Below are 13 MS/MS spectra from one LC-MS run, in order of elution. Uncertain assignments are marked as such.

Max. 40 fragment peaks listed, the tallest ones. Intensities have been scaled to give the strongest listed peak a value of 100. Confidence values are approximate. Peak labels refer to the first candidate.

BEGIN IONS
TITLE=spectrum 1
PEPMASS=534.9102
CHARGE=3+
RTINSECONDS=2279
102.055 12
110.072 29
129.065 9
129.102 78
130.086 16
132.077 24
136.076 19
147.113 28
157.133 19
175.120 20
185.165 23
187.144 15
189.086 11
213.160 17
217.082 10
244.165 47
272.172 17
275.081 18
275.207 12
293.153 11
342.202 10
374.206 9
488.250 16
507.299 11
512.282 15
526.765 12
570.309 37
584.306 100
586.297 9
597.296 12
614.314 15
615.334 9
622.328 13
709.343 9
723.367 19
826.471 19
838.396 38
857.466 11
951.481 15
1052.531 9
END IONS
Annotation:
147.113: y1
275.207: y2
507.299: y4
622.328: y5
723.367: y6
838.396: y7
951.481: y8
1052.531: y9
526.765: y9 2+
275.081: b2
129.102: y1-H2O
130.086: y1-NH3
Peptide call: NC(+57.02)SSTTIDTDTMKK at M+1
Estimated confidence: near certain, 99%
Close rivals: none
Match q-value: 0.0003

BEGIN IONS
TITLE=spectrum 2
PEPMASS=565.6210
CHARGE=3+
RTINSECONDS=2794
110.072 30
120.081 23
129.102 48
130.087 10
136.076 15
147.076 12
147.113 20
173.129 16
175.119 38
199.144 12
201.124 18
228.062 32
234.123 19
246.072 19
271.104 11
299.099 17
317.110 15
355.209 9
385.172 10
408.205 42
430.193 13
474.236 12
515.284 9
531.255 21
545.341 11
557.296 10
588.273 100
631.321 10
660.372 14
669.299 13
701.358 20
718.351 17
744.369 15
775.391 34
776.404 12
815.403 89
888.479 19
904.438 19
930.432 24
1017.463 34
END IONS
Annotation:
175.119: y1
545.341: y4
660.372: y5
775.391: y6
888.479: y7
1017.463: b9-NH3
234.123: a2
110.072: imm(H)
120.081: imm(F)
Peptide call: NFGHHNVLDDEKLR at M+1
Estimated confidence: very likely, 90%
Close rivals: none
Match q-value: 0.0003

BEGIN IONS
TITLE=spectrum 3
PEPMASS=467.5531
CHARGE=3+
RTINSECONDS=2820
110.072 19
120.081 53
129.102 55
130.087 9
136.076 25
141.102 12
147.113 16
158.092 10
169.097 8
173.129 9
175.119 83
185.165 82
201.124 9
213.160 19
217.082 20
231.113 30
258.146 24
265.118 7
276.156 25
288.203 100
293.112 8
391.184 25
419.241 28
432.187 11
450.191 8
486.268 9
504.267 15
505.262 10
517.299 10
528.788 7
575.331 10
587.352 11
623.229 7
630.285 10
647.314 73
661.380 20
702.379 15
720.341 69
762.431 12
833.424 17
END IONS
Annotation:
175.119: y1
419.241: y3
661.380: y6
762.431: y7
158.092: y1-NH3
120.081: imm(F)
Peptide call: QFDSC(+57.02)TGGKPFR at M+1
Estimated confidence: likely, 80%
Close rivals: KGSGDKHGWGDEK [long shot, 5%]
Different peptides fit this precursor.

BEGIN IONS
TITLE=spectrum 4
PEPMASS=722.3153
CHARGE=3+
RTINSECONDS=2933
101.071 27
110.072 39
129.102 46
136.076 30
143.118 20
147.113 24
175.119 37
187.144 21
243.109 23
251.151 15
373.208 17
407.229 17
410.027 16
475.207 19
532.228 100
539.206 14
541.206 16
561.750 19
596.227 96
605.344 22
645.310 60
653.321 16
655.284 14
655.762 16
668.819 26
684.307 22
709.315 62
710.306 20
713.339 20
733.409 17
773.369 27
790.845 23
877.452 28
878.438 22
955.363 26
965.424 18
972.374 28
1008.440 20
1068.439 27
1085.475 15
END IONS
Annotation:
175.119: y1
539.206: y4
596.227: y5
709.315: y6
965.424: y8
972.374: b8
1085.475: b9
475.207: y4-CH4SO
532.228: y5-CH4SO
645.310: y6-CH4SO
773.369: y7-CH4SO
541.206: b4-NH3
955.363: b8-NH3
1068.439: b9-NH3
655.284: b11-H2O 2+
655.762: b11-NH3 2+
101.071: a1
243.109: internal-QN
110.072: imm(H)
136.076: imm(Y)
Peptide call: QYEHQNDGINQQLGGC(+57.02)M(+15.99)R at M+1
Estimated confidence: very likely, 90%
Close rivals: none
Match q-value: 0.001

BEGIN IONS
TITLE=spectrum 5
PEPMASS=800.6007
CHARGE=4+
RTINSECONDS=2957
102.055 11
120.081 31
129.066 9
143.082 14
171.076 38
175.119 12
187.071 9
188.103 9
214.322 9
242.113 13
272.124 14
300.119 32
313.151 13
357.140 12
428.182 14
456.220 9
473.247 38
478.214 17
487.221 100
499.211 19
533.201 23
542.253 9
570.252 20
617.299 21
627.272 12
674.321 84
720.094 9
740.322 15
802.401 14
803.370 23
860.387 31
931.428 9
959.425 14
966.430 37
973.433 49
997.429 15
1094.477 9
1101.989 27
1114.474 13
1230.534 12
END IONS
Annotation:
175.119: y1
473.247: y4
617.299: y6
674.321: y7
803.370: y8
860.387: y9
973.433: y10
487.221: y10 2+
966.430: y19 2+
1101.989: y22 2+
129.066: b2
428.182: b5
499.211: b6
570.252: b7
627.272: b8
997.429: b12
456.220: y4-NH3
478.214: y10-H2O 2+
143.082: internal-AA
171.076: internal-P(+15.99)G
187.071: internal-GE
242.113: internal-P(+15.99)GA
272.124: internal-P(+15.99)GT
300.119: internal-GEP(+15.99)
313.151: internal-P(+15.99)GAA
357.140: internal-GEP(+15.99)G
102.055: imm(E)
120.081: imm(F)
Peptide call: AGEP(+15.99)GAAGPSGEP(+15.99)GTP(+15.99)GERGEP(+15.99)GFP(+15.99)GEGGSP(+15.99)GQR
Estimated confidence: long shot, 35%
Close rivals: none

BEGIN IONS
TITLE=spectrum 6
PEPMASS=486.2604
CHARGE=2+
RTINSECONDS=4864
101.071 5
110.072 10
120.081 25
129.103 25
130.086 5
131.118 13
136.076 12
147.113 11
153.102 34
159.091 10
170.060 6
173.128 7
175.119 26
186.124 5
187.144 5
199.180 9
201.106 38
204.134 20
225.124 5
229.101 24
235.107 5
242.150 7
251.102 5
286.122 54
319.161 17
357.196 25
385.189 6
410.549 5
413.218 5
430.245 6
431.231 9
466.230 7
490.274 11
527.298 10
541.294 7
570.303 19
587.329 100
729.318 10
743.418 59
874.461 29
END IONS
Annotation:
175.119: y1
490.274: y4
587.329: y5
743.418: y7
874.461: y8
229.101: b2
286.122: b3
385.189: b4
570.303: y5-NH3
201.106: a2
357.196: a4
413.218: internal-PPFA
120.081: imm(F)
Peptide call: PMGVPPFAR
Estimated confidence: near certain, 99%
Close rivals: none
Precursor error: +0.4 ppm
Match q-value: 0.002

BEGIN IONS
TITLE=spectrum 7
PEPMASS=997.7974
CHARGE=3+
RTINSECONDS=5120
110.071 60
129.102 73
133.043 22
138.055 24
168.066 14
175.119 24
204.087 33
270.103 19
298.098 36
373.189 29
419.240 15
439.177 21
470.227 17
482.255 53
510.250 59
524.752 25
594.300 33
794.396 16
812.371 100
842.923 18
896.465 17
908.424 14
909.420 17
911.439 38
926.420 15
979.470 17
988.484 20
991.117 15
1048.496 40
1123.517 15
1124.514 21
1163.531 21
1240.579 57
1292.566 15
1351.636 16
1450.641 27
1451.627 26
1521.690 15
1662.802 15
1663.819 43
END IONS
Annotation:
175.119: y1
594.300: y6
812.371: y8
911.439: y9
1048.496: y10
524.752: y10 2+
1163.531: y11
1292.566: y12
1450.641: y14
1521.690: y15
1240.579: y25 2+
926.420: y27 3+
373.189: b3
510.250: b4
979.470: b9
482.255: a4
991.117: parent-H2O 3+
270.103: internal-C(+57.02)H-CO
298.098: internal-C(+57.02)H
470.227: internal-PASVD
110.071: imm(H)
133.043: imm(C(cam))
Peptide call: VLC(+57.02)HPASVDSLTTSAGTEDHVSMGGFSAR at M+2
Estimated confidence: very likely, 90%
Close rivals: none
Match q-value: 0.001

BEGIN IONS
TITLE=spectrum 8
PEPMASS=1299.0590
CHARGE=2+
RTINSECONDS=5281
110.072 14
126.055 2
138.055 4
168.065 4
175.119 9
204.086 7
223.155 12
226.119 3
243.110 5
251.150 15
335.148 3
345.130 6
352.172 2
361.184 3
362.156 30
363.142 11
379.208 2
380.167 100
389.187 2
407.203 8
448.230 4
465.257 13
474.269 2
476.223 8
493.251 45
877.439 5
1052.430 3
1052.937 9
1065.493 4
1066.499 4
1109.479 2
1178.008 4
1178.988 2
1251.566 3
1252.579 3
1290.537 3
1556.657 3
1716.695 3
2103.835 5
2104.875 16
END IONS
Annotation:
175.119: y1
361.184: y3
474.269: y4
877.439: y9
1065.493: y11
1251.566: y12
2103.835: y19
1052.430: y19 2+
243.110: b2
380.167: b3
493.251: b4
362.156: b3-H2O
363.142: b3-NH3
476.223: b4-NH3
2104.875: b19-H2O
1052.937: b19-H2O 2+
1109.479: b20-H2O 2+
352.172: a3
465.257: a4
223.155: internal-HI-CO
226.119: internal-PQ
251.150: internal-HI
379.208: internal-QHI
110.072: imm(H)
1066.499: y11 isotope
1252.579: y12 isotope
Peptide call: NQHIPQYC(+57.02)GSC(+57.02)WGMGSTSALADR at M+1
Estimated confidence: toss-up, 50%
Close rivals: NQHIPQ(+0.98)YC(+57.02)GSC(+57.02)WGMGSTSALADR [long shot, 35%]
The 1 Da shift has two readings: isotope or deamidation.

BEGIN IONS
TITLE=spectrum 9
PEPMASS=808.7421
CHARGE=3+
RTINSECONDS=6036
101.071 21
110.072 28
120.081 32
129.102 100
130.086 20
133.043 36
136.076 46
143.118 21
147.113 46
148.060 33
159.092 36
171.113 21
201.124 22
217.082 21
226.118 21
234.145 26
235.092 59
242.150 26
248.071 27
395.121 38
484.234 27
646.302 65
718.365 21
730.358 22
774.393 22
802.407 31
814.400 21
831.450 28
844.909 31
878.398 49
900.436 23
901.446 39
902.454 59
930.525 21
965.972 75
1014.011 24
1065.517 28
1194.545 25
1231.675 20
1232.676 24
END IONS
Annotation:
147.113: y1
234.145: y2
646.302: y6
774.393: y7
1065.517: y10
1194.545: y11
730.358: b6
902.454: b8
129.102: y1-H2O
130.086: y1-NH3
226.118: b2-NH3
484.234: b4-H2O
802.407: parent-H2O 3+
101.071: imm(Q)
136.076: imm(Y)
Peptide call: KNQMDIATTLLEYGAKPDAESK at M+1
Estimated confidence: very likely, 90%
Close rivals: none
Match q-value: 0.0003

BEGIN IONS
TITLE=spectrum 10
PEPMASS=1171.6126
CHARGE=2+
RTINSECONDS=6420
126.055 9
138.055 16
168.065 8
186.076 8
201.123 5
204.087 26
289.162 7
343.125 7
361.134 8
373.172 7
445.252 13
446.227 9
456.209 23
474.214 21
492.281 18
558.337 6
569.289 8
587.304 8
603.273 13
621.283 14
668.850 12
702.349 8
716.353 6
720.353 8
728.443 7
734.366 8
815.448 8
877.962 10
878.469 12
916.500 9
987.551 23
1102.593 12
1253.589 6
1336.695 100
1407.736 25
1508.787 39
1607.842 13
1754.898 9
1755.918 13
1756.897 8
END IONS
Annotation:
289.162: y2
445.252: y4
558.337: y5
728.443: y7
987.551: y10
1336.695: y13
668.850: y13 2+
1407.736: y14
1508.787: y15
1607.842: y16
1754.898: y17
877.962: y17 2+
201.123: b2
373.172: b4
474.214: b5
587.304: b6
734.366: b7
1102.593: b11
456.209: b5-H2O
569.289: b6-H2O
716.353: b7-H2O
446.227: a5
361.134: internal-SGDT
878.469: y17 2+ isotope
Peptide call: ISGDTIFVTAPHDATSGIIGVNR at M+1
Estimated confidence: near certain, 99%
Close rivals: none
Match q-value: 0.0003

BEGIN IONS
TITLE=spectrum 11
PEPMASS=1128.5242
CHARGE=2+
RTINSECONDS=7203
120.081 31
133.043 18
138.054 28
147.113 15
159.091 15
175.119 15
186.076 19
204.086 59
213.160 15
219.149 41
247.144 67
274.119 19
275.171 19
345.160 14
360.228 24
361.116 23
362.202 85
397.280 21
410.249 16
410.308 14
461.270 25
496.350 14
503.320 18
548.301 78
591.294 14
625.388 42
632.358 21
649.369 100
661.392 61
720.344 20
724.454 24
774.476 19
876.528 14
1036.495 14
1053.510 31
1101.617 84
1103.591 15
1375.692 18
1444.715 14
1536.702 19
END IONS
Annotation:
147.113: y1
275.171: y2
362.202: y3
461.270: y4
548.301: y5
661.392: y6
774.476: y7
1101.617: y10
1536.702: y13
247.144: b2
360.228: b3
591.294: b5
720.344: b6
219.149: a2
213.160: internal-VL
345.160: internal-LC(+57.02)A
361.116: internal-C(+57.02)AE
120.081: imm(F)
133.043: imm(C(cam))
Peptide call: FVLC(+57.02)AEC(+57.02)C(+57.02)N(+0.98)PETILSVSQK
Estimated confidence: toss-up, 60%
Close rivals: FVLC(+57.02)AEC(+57.02)C(+57.02)NPETILSVSQK at M+1 [long shot, 30%]
The 1 Da shift has two readings: isotope or deamidation.

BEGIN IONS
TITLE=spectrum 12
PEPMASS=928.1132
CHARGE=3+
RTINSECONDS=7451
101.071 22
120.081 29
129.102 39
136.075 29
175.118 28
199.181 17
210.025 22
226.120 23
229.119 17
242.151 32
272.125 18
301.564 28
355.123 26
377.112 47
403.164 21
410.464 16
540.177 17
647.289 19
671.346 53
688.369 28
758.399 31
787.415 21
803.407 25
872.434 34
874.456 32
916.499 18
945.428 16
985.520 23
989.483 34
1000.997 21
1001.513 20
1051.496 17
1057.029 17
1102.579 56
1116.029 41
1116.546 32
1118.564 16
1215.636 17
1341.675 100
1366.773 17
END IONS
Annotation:
175.118: y1
874.456: y7
989.483: y8
1102.579: y9
1215.636: y10
1000.997: y17 2+
377.112: b3
540.177: b4
101.071: imm(Q)
136.075: imm(Y)
Peptide call: NDM(+15.99)YLQLQAEQDTLIDAEEKIER at M+1
Estimated confidence: very likely, 90%
Close rivals: none
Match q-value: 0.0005

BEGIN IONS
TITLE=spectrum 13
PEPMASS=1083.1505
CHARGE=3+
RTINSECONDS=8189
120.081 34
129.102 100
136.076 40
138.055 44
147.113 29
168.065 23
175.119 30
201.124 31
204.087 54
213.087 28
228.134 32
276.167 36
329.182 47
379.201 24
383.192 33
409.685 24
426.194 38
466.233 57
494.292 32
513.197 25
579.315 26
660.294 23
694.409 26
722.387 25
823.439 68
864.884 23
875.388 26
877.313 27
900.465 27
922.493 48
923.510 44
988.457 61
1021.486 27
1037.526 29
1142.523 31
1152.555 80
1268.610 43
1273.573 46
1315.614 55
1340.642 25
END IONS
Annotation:
147.113: y1
379.201: y3
466.233: y4
579.315: y5
1142.523: y10
1273.573: y11
864.884: y15 2+
129.102: y1-H2O
120.081: imm(F)
Peptide call: VMKPNFGASWDEVGPDNEMEDTFALSTMK at M+1
Estimated confidence: likely, 70%
Close rivals: VMKPN(+0.98)FGASWDEVGPDNEMEDTFALSTMK [long shot, 15%]
The 1 Da shift has two readings: isotope or deamidation.

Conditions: organism=Dreissena rostriformis bugensis. For digestion, trypsin was used. Recorded on Q Exactive HF-X.